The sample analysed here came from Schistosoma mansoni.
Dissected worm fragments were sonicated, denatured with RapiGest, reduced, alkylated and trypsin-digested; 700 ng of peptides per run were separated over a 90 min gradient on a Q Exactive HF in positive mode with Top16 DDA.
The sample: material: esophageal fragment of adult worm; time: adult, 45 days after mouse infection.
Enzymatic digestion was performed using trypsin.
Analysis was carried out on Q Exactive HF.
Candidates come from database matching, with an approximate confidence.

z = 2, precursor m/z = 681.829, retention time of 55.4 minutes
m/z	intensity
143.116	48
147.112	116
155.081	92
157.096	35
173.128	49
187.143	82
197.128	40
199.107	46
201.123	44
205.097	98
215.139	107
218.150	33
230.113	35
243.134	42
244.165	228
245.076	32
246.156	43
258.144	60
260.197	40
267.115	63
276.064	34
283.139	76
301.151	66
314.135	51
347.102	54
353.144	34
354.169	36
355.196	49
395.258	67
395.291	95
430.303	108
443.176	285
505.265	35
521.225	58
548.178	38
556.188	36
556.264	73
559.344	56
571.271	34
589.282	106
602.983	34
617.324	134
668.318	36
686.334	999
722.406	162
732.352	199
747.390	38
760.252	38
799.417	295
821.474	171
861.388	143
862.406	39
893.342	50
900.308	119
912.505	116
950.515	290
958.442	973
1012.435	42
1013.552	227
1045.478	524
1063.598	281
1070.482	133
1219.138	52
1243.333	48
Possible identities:
  FGISPEDIEEAR	very high
Modified residues: none
Intensity explained: 29%
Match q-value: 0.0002
Ions assigned: 205.097 = b2, 246.156 = y2, 258.144 = internal GIS, 314.135 = internal SPE, 355.196 = internal GISP, 571.271 = y10-NH3 2+, 617.324 = y5, 732.352 = y6, 861.388 = y7, 958.442 = y8, 1045.478 = y9
Further peaks fit a co-eluting peptide: C[Carbamidomethyl]DANSPDASITILPTDEPK (3+, m/z 681.99): 147.112 = y1, 244.165 = y2, 276.064 = b2, 347.102 = b3, 548.178 = b5, 589.282 = y5, 686.334 = y6, 760.252 = b7, 799.417 = y7, 912.505 = y8, 1013.552 = y9